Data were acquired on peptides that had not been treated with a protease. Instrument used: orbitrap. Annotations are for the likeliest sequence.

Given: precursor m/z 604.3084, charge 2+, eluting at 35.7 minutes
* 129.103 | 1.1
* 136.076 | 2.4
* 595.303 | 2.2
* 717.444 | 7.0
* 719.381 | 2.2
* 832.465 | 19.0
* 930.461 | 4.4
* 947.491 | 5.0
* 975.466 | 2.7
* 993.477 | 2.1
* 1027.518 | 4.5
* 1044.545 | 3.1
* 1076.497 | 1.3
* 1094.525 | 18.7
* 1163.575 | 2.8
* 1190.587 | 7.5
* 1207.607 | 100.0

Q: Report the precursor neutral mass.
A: (m/z − 1.00728) × 2 = 1206.602 Da.

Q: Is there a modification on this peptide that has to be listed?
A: No.

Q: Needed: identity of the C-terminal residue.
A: L/I, that is, leucine or isoleucine.

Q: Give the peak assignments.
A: 136.076 (immonium Y), 595.303 (precursor-18^2+), 717.444 (y6), 832.465 (y7), 930.461 (y8-17), 947.491 (y8), 975.466 (b8), 1027.518 (y9-17), 1044.545 (y9), 1207.607 (precursor)

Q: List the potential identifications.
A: YPDDRTARTL (confident, 99%)

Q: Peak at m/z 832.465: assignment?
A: The signal at m/z 832.465 corresponds to y7, namely the last 7 residues (DRTARTL), charge 1+.

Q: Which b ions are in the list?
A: b8.

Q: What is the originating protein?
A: Disabled homolog 2-interacting protein (DAB2IP, Q5VWQ8), residues 542 to 551.